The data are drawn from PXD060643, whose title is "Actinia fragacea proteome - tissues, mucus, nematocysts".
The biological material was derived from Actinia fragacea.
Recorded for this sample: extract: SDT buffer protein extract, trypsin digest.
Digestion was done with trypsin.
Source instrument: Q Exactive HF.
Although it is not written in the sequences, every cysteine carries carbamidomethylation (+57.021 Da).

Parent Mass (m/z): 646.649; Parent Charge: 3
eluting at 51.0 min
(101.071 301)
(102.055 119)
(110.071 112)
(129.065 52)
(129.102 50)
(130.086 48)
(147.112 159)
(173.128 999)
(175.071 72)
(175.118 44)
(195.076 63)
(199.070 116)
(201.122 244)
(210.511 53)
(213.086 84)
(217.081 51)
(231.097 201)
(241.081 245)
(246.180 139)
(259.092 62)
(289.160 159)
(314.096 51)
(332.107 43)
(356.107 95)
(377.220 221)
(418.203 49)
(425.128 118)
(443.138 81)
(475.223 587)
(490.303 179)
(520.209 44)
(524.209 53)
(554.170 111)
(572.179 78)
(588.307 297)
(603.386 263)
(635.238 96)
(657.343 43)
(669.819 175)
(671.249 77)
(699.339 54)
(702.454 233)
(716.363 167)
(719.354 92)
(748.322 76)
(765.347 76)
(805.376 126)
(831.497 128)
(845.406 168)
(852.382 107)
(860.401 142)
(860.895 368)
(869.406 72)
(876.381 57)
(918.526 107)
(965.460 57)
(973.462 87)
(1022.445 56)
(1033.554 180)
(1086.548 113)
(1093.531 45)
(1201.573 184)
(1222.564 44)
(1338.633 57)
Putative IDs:
1. SLQGDVHDLQEQLGEGGR (firm, 99%)
Formula: C79H128N26O31; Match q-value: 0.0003; From protein: Myosin heavy chain, striated muscle-like isoform X1 (LOC116299520, A0A6P8IE54); Neutral mass: 1936.925 Da; Stretches of unproven order: S1-L2, G4-D5
Peaks accounted for:
101.071,immonium Q
102.055,immonium E
110.071,immonium H
173.128,a2
175.118,y1
201.122,b2
289.160,y3
418.203,y4
475.223,y5
588.307,y6
669.819,y12++
699.339,y7-NH3
716.363,y7
719.354,y13++
805.376,y15++
845.406,y8
852.382,b8
860.401,y16-H2O++
860.895,y16-NH3++
869.406,y16++
965.460,b9
973.462,y9
1086.548,y10
1093.531,b10
1201.573,y11
1222.564,b11
1338.633,y12